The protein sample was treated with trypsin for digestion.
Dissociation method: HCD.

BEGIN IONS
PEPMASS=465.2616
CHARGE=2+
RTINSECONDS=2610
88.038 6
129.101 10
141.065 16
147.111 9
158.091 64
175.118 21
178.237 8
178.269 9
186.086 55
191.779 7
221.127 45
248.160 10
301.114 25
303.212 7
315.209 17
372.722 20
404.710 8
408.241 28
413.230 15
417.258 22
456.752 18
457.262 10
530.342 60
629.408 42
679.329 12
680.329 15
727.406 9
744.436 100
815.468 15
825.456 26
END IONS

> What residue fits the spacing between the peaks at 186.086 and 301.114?
The residue mass of aspartate (D) is 115.027, which matches the gap of 115.028.

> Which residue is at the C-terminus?
R = arginine.

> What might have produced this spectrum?
NADVLNKR
How sure: 99%

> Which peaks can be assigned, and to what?
88.038 immonium D, 158.091 a2, 175.118 y1, 186.086 b2, 301.114 b3, 303.212 y2, 315.209 y5(2+), 372.722 y6(2+), 408.241 y7(2+), 417.258 y3, 456.752 prec-17(2+), 530.342 y4, 629.408 y5, 727.406 y6-17, 744.436 y6, 815.468 y7

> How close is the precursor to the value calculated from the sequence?
Using the theoretical m/z of 465.2618, one obtains an error of -0.4 ppm.

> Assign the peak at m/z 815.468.
At m/z 815.468 the ion is y7, which denotes the last 7 residues (ADVLNKR), charge 1+.

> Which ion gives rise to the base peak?
The signal at m/z 744.436 corresponds to y6, namely the last 6 residues (DVLNKR), charge 1+.

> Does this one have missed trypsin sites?
The count is 1, after K7.